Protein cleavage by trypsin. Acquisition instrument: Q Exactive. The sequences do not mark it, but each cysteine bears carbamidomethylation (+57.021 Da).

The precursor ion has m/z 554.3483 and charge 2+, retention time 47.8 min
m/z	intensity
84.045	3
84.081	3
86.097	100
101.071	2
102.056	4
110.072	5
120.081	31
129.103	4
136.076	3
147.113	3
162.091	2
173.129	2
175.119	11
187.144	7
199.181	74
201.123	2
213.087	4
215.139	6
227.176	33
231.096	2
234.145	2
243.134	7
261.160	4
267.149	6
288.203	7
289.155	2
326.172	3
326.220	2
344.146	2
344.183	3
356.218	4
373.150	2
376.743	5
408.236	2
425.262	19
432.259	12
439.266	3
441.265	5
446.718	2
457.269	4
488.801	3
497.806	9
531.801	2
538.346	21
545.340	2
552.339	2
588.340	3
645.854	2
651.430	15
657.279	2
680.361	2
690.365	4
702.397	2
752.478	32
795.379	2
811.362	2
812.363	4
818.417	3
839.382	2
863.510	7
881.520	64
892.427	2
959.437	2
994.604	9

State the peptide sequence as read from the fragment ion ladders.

The precursor m/z of 554.3483 at charge 2+ translates to a neutral mass of 1106.682 Da.

Starting from water plus a proton (19.018), the y series reads from the C-terminus:
y1 175.119: +156.101 = R
y2 288.203: +113.084 = L/I
y3 425.262: +137.059 = H
y4 538.346: +113.084 = L/I
y5 651.430: +113.084 = L/I
y6 752.478: +101.048 = T
y7 881.520: +129.042 = E
y8 994.604: +113.084 = L/I
Delta mass, final y ion to intact peptide (MH+): 113.09 = L/I

Reading the b ions from the N-terminus, with a proton (1.007) as the start:
b2 227.176: +226.169 = possibly L/I + L/I
b3 356.218: +129.042 = E
b4 457.269: +101.051 = T

LLETLIHLR, calculated mass 1106.681 Da, is the peptide that was matched. The ladders do not distinguish L from I.

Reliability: firm
Assignments:
175.119 → y1
288.203 → y2
425.262 → y3
538.346 → y4
651.430 → y5
326.220 → y5²⁺
752.478 → y6
376.743 → y6²⁺
881.520 → y7
441.265 → y7²⁺
994.604 → y8
497.806 → y8²⁺
227.176 → b2
356.218 → b3
457.269 → b4
408.236 → y3-NH3
261.160 → y4-NH3²⁺
863.510 → y7-H2O
432.259 → y7-H2O²⁺
488.801 → y8-H2O²⁺
552.339 → b5-H2O
199.181 → a2
545.340 → prec-H2O²⁺
187.144 → TL-CO internal
213.087 → ET-H2O internal
215.139 → TL internal
231.096 → ET internal
243.134 → LE internal
326.172 → LET-H2O internal
344.183 → LET internal
84.045 → E-H2O immonium
86.097 → L/I immonium
102.056 → E immonium
110.072 → H immonium